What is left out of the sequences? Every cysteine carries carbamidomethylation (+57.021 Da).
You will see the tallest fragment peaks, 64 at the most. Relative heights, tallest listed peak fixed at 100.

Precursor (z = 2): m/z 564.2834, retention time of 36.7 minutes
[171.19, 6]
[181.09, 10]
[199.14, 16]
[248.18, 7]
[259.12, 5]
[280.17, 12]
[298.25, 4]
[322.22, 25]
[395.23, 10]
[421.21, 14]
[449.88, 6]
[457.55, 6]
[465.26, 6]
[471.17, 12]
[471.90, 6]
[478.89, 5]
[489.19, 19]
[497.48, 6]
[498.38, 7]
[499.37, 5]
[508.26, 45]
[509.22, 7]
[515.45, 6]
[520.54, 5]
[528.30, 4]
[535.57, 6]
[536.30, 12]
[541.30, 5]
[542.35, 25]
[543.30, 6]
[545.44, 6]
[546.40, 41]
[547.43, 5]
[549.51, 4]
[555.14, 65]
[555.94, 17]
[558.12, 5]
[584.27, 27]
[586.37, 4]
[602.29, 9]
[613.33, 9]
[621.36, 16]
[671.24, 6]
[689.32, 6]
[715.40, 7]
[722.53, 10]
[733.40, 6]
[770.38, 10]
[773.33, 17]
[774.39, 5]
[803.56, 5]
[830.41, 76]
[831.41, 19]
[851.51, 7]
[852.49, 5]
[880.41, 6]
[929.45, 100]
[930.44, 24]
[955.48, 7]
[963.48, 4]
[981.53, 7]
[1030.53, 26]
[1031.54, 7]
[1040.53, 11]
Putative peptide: PTVGCAFFTK
Posterior probability: 0.99
Other possibilities: n/a
PTMs: only the fixed ones
Error: +3.7 ppm
Share of listed intensity explained: 54%
Peptide ends: one end was not made by the enzyme
Residues the ladder does not order: none
Identified fragments:
  248.18 y2
  395.23 y3
  542.35 y4
  613.33 y5
  773.33 y6
  830.41 y7
  929.45 y8
  465.26 y8²⁺
  1030.53 y9
  199.14 b2
  298.25 b3
  586.37 b6
  733.40 b7
  880.41 b8
  981.53 b9
  181.09 b2-H2O
  280.17 b3-H2O
  715.40 b7-H2O
  963.48 b9-H2O
  171.19 a2
  555.14 parent-H2O²⁺
  543.30 y4 iso1
  774.39 y6 iso1
  831.41 y7 iso1
  930.44 y8 iso1
  1031.54 y9 iso1

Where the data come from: Sample details: run type: standard; material: synthetic tryptic peptide pool. These are CID spectra acquired on Orbitrap Fusion ETD. Expect fragment mass errors of up to 0.5 m/z. The sample consists of synthetic peptides.